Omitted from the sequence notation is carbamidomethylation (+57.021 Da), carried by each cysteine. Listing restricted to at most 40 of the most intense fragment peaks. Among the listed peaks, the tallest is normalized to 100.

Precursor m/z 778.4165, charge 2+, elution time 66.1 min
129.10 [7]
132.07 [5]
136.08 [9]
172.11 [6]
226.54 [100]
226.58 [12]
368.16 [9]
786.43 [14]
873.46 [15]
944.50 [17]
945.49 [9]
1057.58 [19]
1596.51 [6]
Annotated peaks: y7 = 786.43, y8 = 873.46, y9 = 944.50, y10 = 1057.58, b4-H2O = 368.16, a2 = 172.11
What it could be:
#1 QAADILASPAAMQIR - strong, 90%
Modifications: none
Precursor error: -0.2 ppm
Intensity explained: 35%
Cleavages seen: 4 of 14
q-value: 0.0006
Stretches of unproven order: Q1-I5, P9-R15

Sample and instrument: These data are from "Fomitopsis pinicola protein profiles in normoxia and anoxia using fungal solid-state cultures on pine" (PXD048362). The analysed material came from Fomitopsis pinicola. The proteins underwent trypsin digestion. MS/MS acquired on Orbitrap Exploris 480.